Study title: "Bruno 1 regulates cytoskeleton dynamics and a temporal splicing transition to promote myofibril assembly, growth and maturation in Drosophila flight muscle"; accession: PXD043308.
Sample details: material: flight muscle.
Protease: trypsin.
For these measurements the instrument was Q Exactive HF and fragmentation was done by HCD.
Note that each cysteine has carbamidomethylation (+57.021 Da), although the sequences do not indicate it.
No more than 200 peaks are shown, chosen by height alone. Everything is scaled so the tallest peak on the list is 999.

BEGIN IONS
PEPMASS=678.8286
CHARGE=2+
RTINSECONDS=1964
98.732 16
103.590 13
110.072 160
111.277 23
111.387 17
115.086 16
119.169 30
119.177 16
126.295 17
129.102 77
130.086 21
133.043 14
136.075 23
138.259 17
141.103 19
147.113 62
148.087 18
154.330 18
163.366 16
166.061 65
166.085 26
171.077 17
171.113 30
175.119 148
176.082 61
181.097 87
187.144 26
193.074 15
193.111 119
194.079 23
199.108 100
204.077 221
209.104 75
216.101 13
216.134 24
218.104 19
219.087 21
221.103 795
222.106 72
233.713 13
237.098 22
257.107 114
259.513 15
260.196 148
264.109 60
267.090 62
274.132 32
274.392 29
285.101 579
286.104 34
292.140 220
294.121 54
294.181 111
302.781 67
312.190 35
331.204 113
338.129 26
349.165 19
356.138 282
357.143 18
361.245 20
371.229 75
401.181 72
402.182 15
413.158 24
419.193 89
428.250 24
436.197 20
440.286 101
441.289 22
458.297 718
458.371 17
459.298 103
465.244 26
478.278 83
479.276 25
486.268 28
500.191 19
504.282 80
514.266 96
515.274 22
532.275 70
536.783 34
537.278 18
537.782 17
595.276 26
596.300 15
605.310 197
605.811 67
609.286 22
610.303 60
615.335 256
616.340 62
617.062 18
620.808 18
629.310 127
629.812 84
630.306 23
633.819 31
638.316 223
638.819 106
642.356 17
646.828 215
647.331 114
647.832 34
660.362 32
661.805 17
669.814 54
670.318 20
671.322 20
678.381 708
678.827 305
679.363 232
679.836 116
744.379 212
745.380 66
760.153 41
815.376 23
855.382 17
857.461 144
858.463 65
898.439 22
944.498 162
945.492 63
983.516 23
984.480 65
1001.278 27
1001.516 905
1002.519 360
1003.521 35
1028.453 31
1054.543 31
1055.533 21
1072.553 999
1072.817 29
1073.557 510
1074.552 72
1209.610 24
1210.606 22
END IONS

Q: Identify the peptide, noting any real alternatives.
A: M(ox)HAGSIEHFGVR
Confidence: near certain

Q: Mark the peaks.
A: y1 = 175.119, y4 = 478.278, y5 = 615.335, y6 = 744.379, y7 = 857.461, y8 = 944.498, y9 = 1001.516, y10 = 1072.553, y10 2+ = 536.783, y11 = 1209.610, y11 2+ = 605.310, b2 = 285.101, b3 = 356.138, b4 = 413.158, b5 = 500.191, y9-NH3 = 984.480, y10-H2O = 1054.543, y10-NH3 = 1055.533, y11-H2O 2+ = 596.300, b2-CH4SO = 221.103, b2-H2O = 267.090, b3-CH4SO = 292.140, b3-H2O = 338.129, b5-CH4SO = 436.197, b8-CH4SO = 815.376, a2 = 257.107, parent-CH4SO 2+ = 646.828, parent-H2O 2+ = 669.814, parent 2+ = 678.827, HA internal = 209.104, immonium H = 110.072, b2-CH4SO isotope = 222.106, b2 isotope = 286.104, b3 isotope = 357.143, y11 2+ isotope = 605.811, y5 isotope = 616.340, parent-CH4SO 2+ isotope = 647.331, parent-CH4SO 2+ 2nd isotope = 647.832, parent-H2O 2+ isotope = 670.318, y6 isotope = 745.380, y7 isotope = 858.463, y9 isotope = 1002.519, y9 2nd isotope = 1003.521, y10 isotope = 1073.557, y10 2nd isotope = 1074.552, y11 isotope = 1210.606